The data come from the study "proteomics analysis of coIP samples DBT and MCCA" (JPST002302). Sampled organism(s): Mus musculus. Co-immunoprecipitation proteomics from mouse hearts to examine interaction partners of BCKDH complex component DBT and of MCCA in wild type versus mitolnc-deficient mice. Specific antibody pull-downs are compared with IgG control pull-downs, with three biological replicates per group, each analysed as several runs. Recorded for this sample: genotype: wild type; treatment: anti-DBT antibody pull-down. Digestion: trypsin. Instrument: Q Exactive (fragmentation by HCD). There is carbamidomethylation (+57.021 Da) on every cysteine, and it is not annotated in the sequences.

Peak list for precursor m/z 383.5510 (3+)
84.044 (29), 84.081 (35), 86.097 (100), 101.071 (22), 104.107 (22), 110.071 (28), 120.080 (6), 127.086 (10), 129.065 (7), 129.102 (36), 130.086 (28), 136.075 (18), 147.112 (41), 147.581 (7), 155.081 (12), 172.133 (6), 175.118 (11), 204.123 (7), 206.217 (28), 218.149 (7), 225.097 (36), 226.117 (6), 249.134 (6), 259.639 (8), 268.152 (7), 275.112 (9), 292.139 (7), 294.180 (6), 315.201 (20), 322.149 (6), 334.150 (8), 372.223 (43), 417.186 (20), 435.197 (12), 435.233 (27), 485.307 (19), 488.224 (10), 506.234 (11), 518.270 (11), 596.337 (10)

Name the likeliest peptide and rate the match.
HSPLTQLGPAK (0.99)

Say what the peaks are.
147.112 [y1], 218.149 [y2], 315.201 [y3], 372.223 [y4], 485.307 [y5], 225.097 [b2], 322.149 [b3], 435.233 [b4], 129.102 [y1-H2O], 130.086 [y1-NH3], 596.337 [y6-NH3], 518.270 [b5-H2O], 259.639 [b5-H2O 2+], 127.086 [internal GP-CO], 155.081 [internal GP], 226.117 [internal GPA], 84.044 [imm. Q-NH3], 84.081 [imm. K-NH3], 86.097 [imm. L/I], 101.071 [imm. Q], 110.071 [imm. H]